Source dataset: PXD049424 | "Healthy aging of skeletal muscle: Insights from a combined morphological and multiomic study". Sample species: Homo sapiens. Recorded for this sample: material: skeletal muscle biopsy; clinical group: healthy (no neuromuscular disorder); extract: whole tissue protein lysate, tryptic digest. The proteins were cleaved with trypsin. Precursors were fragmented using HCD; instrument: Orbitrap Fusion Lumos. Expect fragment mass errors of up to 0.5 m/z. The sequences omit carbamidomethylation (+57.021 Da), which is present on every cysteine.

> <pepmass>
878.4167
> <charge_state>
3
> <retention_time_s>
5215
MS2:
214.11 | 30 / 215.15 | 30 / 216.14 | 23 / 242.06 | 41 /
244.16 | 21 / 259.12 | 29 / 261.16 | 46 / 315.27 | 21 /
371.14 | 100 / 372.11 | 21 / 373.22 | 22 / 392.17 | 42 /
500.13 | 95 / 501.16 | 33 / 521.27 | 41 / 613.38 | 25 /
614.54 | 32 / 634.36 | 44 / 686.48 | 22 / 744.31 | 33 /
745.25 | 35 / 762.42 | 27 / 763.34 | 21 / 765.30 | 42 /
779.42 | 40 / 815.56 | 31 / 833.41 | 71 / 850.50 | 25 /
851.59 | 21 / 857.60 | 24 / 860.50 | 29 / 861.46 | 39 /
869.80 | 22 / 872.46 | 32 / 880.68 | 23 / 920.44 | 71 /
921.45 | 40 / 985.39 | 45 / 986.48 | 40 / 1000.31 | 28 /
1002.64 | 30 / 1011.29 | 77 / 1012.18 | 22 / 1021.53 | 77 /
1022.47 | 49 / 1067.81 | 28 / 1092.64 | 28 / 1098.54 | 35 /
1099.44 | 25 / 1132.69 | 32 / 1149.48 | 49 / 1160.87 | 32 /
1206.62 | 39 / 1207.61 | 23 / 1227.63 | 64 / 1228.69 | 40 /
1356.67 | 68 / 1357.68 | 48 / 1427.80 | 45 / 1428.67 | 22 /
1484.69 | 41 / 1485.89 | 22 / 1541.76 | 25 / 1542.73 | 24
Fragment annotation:
* 392.17 = y3
* 521.27 = y4
* 261.16 = y4²⁺
* 872.46 = precursor-H2O³⁺
Peptide matches:
1. ELEELSERLEEAGGASAGQREGCR	strong
Modified residues: only the fixed ones | Chemical formula: C104H173N35O43S | Theoretical neutral mass: 2632.2147 Da | Error: +5.1 ppm | Matched intensity: 7% | Cleavages seen: 2 of 23 | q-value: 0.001 | Protein: Myosin-7B (MYH7B, A7E2Y1) | Measured neutral mass: 2632.228 Da | Order not shown by the fragments: E1-R20, G22-R24